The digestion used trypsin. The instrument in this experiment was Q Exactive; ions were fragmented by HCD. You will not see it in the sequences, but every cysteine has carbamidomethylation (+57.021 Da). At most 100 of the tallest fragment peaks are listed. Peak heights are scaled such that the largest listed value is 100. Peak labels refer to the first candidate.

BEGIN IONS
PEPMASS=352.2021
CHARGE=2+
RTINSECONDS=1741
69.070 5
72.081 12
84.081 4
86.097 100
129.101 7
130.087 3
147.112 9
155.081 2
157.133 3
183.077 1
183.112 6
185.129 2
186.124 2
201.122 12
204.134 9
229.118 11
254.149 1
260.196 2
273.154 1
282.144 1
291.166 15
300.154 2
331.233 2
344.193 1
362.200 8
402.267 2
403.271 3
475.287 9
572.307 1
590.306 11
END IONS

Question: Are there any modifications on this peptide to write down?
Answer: No, none.

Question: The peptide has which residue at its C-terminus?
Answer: K, lysine.

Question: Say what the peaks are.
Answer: 147.112 y1 +K | 204.134 y2 +G | 291.166 y3 +S | 362.200 y4 +A | 475.287 y5 +L | 229.118 b2 +ID | 129.101 y1-H2O | 130.087 y1-NH3 | 186.124 y2-H2O | 273.154 y3-H2O | 344.193 y4-H2O | 572.307 y6-H2O | 201.122 a2 | 157.133 int LA-CO | 185.129 int LA | 300.154 int DLA | 84.081 Imm-K-NH3 | 86.097 Imm-L/I

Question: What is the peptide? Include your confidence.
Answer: IDLASGK
P(correct): 99%

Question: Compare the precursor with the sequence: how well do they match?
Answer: The expected m/z is 352.2029, making the error -2.2 ppm.

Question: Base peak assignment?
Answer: m/z 86.097 is identified as Imm-L/I, representing the immonium ion of leucine or isoleucine.